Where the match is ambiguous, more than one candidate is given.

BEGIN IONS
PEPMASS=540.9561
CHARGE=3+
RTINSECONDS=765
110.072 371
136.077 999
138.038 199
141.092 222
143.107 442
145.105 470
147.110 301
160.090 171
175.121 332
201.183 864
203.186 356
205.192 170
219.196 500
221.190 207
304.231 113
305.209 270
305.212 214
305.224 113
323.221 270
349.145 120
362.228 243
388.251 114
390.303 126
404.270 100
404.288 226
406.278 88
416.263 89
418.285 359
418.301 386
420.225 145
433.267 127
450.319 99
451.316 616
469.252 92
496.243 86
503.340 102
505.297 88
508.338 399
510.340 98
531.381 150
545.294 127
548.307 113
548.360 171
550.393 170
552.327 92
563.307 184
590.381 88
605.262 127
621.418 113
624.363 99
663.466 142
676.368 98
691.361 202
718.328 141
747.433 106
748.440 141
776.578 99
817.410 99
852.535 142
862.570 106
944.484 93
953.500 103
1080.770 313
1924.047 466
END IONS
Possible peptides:
- [+304.2054]-GSNQLVLDEADR	strong
PTMs: an iTRAQ 8-plex tag on the N-terminus
Matched intensity: 12%
Cleavages seen: 7 of 11
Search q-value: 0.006
Precursor neutral mass: 1619.846 Da
Residues whose order the peaks leave open: S2-N3, D8-D11
Peak assignments:
| m/z | ion |
|---|---|
| 175.121 | y1 |
| 362.228 | b1 |
| 305.212 | intact tag |
| 691.361 | b4 |
| 563.307 | b3 |
| 718.328 | y6 |
| 545.294 | b3-H2O |
| 605.262 | y5 |
| 817.410 | y7 |

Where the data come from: Sample: Arachis hypogaea. Sample conditions: run type: fraction series; material: shell; extract: high-pH reversed-phase peptide fraction; itraq channels: mixed treatment conditions. Digestion: trypsin. The instrument was TripleTOF 5600.